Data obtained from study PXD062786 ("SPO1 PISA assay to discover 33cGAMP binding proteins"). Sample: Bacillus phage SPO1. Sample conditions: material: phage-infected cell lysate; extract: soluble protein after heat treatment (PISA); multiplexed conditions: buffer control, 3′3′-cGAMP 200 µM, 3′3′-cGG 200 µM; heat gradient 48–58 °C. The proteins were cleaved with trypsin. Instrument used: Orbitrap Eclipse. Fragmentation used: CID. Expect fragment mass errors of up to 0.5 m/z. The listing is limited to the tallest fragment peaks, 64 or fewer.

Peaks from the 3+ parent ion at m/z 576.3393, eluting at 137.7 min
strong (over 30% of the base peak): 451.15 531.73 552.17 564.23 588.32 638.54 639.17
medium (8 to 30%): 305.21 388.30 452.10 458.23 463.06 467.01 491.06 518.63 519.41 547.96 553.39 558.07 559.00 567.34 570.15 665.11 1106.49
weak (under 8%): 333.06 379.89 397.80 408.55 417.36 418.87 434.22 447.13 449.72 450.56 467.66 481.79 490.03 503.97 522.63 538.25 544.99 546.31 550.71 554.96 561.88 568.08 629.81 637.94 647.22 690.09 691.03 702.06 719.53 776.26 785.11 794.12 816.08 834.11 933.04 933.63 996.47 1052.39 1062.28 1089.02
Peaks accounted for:
451.15,y1 +K(+304.21)
552.17,y2 +T
665.11,y3 +L
447.13,y5++ +VE
467.01,b6++
1062.28,b7 +E
531.73,b7++
588.32,b8++ +L
638.54,b9++ +T
458.23,b6-H2O++
491.06,y6++ or a2
570.15,precursor-H2O+++
452.10,y1 13C
Leading candidate: (+304.21)-DVDLSVELTK(+304.21) (high)
PTMs: a TMTpro tag on the N-terminus and a TMTpro tag on K10
Monoisotopic mass: 1726.0010 Da
Error: -2.8 ppm
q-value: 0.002
Neutral mass: 1725.996 Da
Stretches of unproven order: D1-S5